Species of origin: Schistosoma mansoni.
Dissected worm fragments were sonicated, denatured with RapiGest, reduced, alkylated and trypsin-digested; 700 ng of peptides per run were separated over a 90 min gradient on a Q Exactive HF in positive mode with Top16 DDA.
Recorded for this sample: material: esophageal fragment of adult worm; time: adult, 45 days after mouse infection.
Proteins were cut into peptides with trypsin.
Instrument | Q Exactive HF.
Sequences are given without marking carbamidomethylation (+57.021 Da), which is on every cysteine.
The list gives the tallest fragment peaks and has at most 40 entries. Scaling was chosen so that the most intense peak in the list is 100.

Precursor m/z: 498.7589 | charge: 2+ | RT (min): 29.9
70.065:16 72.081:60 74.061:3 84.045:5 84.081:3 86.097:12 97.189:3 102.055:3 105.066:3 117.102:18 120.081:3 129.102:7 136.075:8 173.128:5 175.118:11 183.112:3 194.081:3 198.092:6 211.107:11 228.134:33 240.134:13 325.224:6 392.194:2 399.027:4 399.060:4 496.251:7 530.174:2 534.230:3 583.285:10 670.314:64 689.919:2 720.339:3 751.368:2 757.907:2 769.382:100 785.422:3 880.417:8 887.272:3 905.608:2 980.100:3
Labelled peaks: 175.118 y1 +R, 496.251 y4 +SSF, 583.285 y5 +S, 670.314 y6 +S, 769.382 y7 +V, 228.134 b2 +VQ, 392.194 y3-NH3, 751.368 y7-H2O, 880.417 y8-NH3, 211.107 b2-NH3, 72.081 immonium V, 84.045 immonium Q-NH3, 120.081 immonium F
Peptide candidates:
- VQVSSSSFR	99%
Modifications: none
Calculated monoisotopic mass: 995.5036 Da
Intensity explained: 69%
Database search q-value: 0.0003
Observed mass: 995.503 Da
Residues whose order the peaks leave open: V1-Q2, S6-F8